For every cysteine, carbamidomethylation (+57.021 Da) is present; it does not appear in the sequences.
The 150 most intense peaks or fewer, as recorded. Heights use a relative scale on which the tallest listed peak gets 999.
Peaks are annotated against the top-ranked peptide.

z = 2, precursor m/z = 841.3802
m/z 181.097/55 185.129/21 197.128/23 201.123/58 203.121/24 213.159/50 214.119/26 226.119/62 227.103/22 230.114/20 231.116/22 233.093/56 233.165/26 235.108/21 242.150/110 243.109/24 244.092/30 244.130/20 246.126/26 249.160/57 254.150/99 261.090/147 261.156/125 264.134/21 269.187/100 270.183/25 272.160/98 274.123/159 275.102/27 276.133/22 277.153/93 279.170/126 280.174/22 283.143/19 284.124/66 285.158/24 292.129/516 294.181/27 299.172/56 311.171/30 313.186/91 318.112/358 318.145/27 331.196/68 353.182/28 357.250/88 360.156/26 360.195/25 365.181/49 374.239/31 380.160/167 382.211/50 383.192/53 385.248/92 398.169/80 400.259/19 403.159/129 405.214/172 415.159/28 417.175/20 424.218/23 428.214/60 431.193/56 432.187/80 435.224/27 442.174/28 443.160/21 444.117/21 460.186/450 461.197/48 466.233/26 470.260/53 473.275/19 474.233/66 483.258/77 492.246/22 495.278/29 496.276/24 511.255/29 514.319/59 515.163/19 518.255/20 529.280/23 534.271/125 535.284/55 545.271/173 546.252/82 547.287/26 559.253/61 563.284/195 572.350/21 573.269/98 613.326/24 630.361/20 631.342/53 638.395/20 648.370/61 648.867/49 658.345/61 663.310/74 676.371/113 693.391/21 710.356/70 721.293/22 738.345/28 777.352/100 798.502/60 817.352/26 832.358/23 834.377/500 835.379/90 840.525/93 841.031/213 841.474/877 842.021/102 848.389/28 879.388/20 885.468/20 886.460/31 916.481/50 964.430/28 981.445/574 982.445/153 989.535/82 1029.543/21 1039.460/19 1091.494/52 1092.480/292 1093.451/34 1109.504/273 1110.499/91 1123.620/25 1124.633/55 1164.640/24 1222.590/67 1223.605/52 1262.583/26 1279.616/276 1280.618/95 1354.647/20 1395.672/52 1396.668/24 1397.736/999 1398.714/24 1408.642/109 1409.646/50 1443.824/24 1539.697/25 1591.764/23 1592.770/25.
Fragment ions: y2 (261.156), y3 (374.239), y4 (534.271), y5 (663.310), y6 (777.352), y7 (834.377), y8 (981.445), y9 (1109.504), y10 (1222.590), y11 (1279.616), y12 (1408.642), y13 (1539.697), b2 (274.123), b3 (403.159), b4 (460.186), b5 (573.269), b7 (848.389), y2-NH3 (244.130), y7-NH3 (817.352), y8-NH3 (964.430), y9-H2O (1091.494), y9-NH3 (1092.480), y9-H2O(2+) (546.252), y11-NH3 (1262.583), b4-H2O (442.174), a2 (246.126), a5 (545.271), int(GLQ) (299.172), int(MEG) (318.112), int(EGLQ) (428.214), int(MEGL) (431.193), y7 M+1 (835.379), y8 M+1 (982.445), y9 M+1 (1110.499), y11 M+1 (1280.618), y12 M+1 (1409.646)
Top hit: [+43.0058]-VMEGLQFGNECLNK, 0.90
Modifications: carbamylation on the N-terminus
Theoretical neutral mass: 1680.7600 Da
Error: -8.4 ppm
Bond coverage: 12 of 13
Protein: Charged multivesicular body protein 6 (CHMP6, Q96FZ7)
Residues: 100-113
Protein's organism: Homo sapiens
Observed mass: 1680.746 Da
Stretches of unproven order: N13-K14

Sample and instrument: Taxonomy: Homo sapiens. The sample: run type: fraction series; material: cell lysate tryptic digest; method: 2D SCX-RP UHPLC-MS/MS, long gradients; fraction: SCX flow-through. The enzyme used for digestion was trypsin. How were the ions fragmented? By HCD.